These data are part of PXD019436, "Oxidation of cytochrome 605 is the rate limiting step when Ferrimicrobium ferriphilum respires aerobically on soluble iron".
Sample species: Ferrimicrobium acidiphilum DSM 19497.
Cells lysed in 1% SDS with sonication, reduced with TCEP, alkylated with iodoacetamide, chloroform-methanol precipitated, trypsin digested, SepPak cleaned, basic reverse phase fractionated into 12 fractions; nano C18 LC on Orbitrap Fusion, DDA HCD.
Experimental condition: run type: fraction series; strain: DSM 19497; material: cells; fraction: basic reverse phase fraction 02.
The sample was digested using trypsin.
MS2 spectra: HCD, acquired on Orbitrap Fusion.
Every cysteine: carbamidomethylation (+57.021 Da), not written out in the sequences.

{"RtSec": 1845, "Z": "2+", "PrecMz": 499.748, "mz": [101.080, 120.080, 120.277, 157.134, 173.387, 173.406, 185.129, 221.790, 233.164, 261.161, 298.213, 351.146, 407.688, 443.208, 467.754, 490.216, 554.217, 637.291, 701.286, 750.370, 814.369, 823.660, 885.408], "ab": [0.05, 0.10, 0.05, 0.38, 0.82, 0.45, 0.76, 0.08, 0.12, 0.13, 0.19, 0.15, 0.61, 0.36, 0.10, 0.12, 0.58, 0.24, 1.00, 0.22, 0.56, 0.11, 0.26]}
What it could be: {"IALFGM(+15.99)HGH": "95%"}
PTMs: oxidation on M6
Calculated monoisotopic mass: 997.4804 Da
Precursor neutral mass: 997.481 Da
Termini: one end was not made by the enzyme
Order not fixed by the main ion series: G5-H9
Annotation: 554.217 (y5) | 701.286 (y6) | 351.146 (y6++) | 814.369 (y7) | 407.688 (y7++) | 885.408 (y8) | 443.208 (y8++) | 185.129 (b2) | 298.213 (b3) | 490.216 (y5-CH4SO) | 637.291 (y6-CH4SO) | 750.370 (y7-CH4SO) | 157.134 (a2) | 233.164 (int(LF-CO)) | 261.161 (int(LF)) | 120.080 (imm(F))